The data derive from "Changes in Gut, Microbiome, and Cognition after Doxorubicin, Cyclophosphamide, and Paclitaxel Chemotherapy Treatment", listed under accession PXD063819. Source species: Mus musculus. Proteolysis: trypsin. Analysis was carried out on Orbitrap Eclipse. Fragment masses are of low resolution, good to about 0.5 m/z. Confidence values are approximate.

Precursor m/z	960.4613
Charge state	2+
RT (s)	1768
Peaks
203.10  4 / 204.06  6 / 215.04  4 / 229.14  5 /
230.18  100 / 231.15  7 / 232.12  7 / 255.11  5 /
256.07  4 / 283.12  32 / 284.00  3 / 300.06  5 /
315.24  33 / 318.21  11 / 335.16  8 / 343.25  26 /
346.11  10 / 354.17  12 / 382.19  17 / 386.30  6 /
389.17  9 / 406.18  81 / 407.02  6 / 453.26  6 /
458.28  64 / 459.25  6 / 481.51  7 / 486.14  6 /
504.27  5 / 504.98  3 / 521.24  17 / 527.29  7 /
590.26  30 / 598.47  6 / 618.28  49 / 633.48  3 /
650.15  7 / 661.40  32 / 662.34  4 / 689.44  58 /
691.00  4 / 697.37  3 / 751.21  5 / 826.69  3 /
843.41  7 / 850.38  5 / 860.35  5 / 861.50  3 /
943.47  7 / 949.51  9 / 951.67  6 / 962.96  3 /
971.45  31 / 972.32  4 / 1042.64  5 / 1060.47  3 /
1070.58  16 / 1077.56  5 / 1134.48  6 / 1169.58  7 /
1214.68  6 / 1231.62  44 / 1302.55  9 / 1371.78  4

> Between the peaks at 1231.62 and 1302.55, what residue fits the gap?
The two peaks differ by 70.93; this matches alanine (A), residue mass 71.04.

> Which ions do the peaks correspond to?
335.16  y2 +C(cam)R
406.18  y3 +A
521.24  y4 +D
650.15  y5 +E
751.21  y6 +T
850.38  y7 +V
949.51  y8 +V
1077.56  y9 +Q
1134.48  y10 +G
1231.62  y11 +P
1302.55  y12 +A
343.25  b1 +(tmt)-I
458.28  b2 +D
618.28  b3 +C(cam)
689.44  b4 +A
843.41  b6 +PG
971.45  b7 +Q
1070.58  b8 +V
1169.58  b9 +V
318.21  y2-NH3
389.17  y3-NH3
504.27  y4-NH3
1060.47  y9-NH3
315.24  a1
590.26  a3
661.40  a4
943.47  a7
1042.64  a8
1371.78  a11
407.02  y3 M+1
459.25  b2 M+1
972.32  b7 M+1

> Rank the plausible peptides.
(tmt)-IDC(cam)APGQVVTEDAC(cam)R
Reliability: 0.99
Other possibilities: none

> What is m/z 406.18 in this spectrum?
Assignment for m/z 406.18: y3, i.e. the last 3 residues (ACR), charge 1+.

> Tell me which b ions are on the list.
b1, b2, b3, b4, b6, b7, b8 and b9.

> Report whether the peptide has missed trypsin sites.
No missed cleavages.

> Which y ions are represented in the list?
y2, y3, y4, y5, y6, y7, y8, y9, y10, y11 and y12.